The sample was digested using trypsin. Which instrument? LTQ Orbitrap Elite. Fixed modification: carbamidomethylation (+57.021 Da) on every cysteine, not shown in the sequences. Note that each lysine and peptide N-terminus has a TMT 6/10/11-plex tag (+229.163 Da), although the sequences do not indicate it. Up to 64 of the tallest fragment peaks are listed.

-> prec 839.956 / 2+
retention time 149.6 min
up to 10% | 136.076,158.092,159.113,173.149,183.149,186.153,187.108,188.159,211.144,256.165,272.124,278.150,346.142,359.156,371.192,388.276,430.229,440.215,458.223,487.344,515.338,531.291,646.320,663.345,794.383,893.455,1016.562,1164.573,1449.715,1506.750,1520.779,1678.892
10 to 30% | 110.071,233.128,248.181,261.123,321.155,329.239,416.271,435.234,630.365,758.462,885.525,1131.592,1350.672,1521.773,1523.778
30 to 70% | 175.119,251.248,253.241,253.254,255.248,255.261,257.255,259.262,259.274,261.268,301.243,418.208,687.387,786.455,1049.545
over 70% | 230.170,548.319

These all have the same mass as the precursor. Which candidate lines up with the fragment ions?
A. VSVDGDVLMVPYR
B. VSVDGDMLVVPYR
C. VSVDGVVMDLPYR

Answer: C
Matched b and y fragment ions: 10 for A, 10 for B and 18 for C.

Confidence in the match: 99%
Peak assignments: 136.076 -> imm Y | 158.092 -> y1-NH3 | 159.113 -> SV-CO internal | 175.119 -> y1 | 183.149 -> LP-CO internal | 187.108 -> SV internal | 211.144 -> LP internal | 230.170 -> cleaved tag | 233.128 -> PY-CO internal | 256.165 -> GVV internal | 261.123 -> PY internal | 272.124 -> VDG internal | 301.243 -> a1 | 321.155 -> y2-NH3 | 329.239 -> b1 | 346.142 -> VMD internal | 359.156 -> SVDG internal | 371.192 -> VDGV internal | 388.276 -> a2 | 416.271 -> b2 | 418.208 -> y3-NH3 | 435.234 -> y3 | 487.344 -> a3 | 515.338 -> b3 | 531.291 -> y4-NH3 | 548.319 -> y4 | 630.365 -> b4 | 646.320 -> y5-NH3 | 663.345 -> y5 | 687.387 -> b5 | 758.462 -> a6 | 786.455 -> b6 | 794.383 -> y6 | 885.525 -> b7 | 893.455 -> y7 | 1016.562 -> b8 | 1049.545 -> y9 | 1131.592 -> b9 | 1164.573 -> y10 | 1350.672 -> y12 | 1678.892 -> precursor